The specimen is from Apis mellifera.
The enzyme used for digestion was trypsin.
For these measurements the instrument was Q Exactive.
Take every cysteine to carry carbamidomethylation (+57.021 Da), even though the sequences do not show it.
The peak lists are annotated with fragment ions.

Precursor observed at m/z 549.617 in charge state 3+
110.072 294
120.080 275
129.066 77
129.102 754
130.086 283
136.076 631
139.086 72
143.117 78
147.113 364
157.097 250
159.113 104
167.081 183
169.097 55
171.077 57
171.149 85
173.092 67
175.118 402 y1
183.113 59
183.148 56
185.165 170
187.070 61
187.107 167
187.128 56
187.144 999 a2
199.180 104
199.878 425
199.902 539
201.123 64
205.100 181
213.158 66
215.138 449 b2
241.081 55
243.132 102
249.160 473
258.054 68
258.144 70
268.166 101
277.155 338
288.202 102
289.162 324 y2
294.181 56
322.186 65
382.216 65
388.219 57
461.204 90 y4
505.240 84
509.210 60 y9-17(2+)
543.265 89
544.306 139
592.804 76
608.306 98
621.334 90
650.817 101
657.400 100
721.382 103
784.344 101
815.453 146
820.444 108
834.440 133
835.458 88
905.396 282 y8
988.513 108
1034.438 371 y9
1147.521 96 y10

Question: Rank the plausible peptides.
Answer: TIVSVIESDNKGDNR
Assignment confidence: very strong, 99%
Lower-ranked matches: none